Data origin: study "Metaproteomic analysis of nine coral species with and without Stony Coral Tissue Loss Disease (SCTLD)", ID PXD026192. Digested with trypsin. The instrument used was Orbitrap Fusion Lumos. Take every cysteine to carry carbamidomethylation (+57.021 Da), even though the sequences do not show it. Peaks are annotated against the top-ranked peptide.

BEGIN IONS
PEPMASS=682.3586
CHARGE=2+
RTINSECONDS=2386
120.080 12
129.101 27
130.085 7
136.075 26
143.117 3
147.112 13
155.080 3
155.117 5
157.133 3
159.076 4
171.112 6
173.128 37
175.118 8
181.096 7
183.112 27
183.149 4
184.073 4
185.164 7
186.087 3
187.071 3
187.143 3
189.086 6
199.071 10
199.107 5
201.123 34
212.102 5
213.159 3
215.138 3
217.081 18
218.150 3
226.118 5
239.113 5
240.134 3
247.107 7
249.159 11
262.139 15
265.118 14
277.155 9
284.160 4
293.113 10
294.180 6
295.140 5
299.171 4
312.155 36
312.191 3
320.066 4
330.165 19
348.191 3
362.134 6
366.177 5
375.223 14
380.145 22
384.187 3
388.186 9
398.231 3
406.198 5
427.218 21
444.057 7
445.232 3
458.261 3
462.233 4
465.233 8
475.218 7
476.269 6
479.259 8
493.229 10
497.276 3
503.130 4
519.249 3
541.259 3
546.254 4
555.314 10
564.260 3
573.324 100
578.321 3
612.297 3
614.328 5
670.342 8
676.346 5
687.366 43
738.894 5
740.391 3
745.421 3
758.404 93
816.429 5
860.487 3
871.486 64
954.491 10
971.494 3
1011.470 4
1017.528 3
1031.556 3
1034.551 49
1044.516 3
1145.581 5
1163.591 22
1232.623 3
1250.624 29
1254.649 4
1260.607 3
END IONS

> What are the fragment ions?
y5	573.324
y7	758.404
y8	871.486
y9	1034.551
y6	687.366
a2	173.128
b3-H2O	312.155
b2	201.123
y11	1250.624
b2-H2O	183.112
y1-H2O	129.101
imm Y	136.075
y10	1163.591
internal-SEY	380.145
internal-PTLD	427.218
b3	330.165
internal-SE	217.081
y2	262.139
y3	375.223
internal-EY-CO	265.118
y1	147.112
internal-YL-CO	249.159
internal-EY	293.113
b4	493.229
internal-SE-H2O	199.071
y5-H2O	555.314
internal-YL	277.155
internal-EYL-H2O	388.186
y6-NH3	670.342
a4	465.233
y1-NH3	130.085
b4-H2O	475.218
internal-PT-H2O	181.096
y4	476.269
internal-PTL-H2O	294.180
internal-SEY-H2O	362.134
internal-PT-CO	171.112
internal-SE-CO	189.086
internal-PT	199.107
internal-EYL	406.198
y10-H2O	1145.581
internal-NP	212.102
internal-YLAN	462.233
internal-LAN	299.171
internal-AN	186.087
internal-TL	215.138
internal-ANPT	384.187
y4-H2O	458.261
y7-H2O	740.391
internal-YLA	348.191
internal-PTL	312.191
internal-TL-CO	187.143
y9-NH3	1017.528
y11-H2O	1232.623

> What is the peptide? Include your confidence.
LSEYLANPTLDK
Reliability: 99%

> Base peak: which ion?
At m/z 573.324 the ion is y5, which denotes the last 5 residues (PTLDK), charge 1+.

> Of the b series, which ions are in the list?
b2, b3 and b4.

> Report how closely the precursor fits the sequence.
The mass error is -0.3 ppm, as the calculated m/z is 682.3588.